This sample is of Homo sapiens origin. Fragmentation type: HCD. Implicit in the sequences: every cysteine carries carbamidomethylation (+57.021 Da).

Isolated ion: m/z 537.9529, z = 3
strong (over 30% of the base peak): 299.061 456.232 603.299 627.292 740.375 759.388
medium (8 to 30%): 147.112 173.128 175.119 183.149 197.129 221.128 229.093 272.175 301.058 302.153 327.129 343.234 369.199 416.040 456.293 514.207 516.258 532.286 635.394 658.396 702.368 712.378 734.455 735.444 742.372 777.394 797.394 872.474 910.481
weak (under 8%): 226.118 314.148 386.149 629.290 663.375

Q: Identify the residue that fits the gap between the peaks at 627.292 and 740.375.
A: The peaks are 113.083 apart, matching leucine or isoleucine (L/I) with residue mass 113.084.

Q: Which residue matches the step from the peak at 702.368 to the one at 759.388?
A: With a residue mass of 57.021, glycine (G) matches the gap of 57.020.

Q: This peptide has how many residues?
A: It contains 14 residues.

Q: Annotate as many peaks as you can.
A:
175.119,y_1
369.199,y_3
456.232,y_4
603.299,y_5
302.153,y_5(2+)
702.368,y_6
759.388,y_7
872.474,y_8
627.292,b_5
740.375,b_6
910.481,b_8
183.149,a_2
712.378,a_6
226.118,int(PQ)
386.149,int(PQC)
514.207,int(PQCQ)

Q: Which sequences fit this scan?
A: LPQCQLLGVFSGHR
Probability: 98%

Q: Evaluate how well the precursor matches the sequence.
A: Theoretical m/z = 537.9523, thus error = +1.1 ppm.

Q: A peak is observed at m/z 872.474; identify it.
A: m/z 872.474 = y_8; the last 8 residues (LGVFSGHR), charge 1+.

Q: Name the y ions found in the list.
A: y1, y3, y4, y5, y6, y7 and y8.

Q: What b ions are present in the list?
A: b5, b6 and b8.